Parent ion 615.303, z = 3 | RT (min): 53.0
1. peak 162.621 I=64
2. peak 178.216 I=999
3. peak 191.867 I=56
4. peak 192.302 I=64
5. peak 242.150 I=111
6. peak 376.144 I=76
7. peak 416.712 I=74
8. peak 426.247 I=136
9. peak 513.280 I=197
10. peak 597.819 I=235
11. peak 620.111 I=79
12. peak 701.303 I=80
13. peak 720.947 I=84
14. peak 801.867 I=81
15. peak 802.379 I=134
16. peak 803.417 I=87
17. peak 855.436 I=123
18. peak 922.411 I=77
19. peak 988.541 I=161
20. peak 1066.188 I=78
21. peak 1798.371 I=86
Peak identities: 426.25 y4; 513.28 y5; 597.82 y10(2+); 855.44 y8
Peptide call: QFDASTPK[GG]NDISPPGR (confidence 90%)
Monoisotopic mass: 1842.8860 Da | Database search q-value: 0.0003 | Protein: DNA excision repair protein ERCC-6-like (ERCC6L, Q2NKX8) | Protein positions: 1058-1073 | Taxon: Homo sapiens | Precursor neutral mass: 1842.887 Da

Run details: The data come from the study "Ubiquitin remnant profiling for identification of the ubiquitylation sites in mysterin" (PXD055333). Taxon: Homo sapiens. Sample details: strain: HEK293T; material: cells; genotype: mysterin RING finger and RZ finger mutant (H4014N/H4509A) overexpression; extract: K-ε-GG ubiquitin remnant peptide enrichment. Protease: trypsin. Run on Orbitrap Fusion Lumos, fragmented with HCD.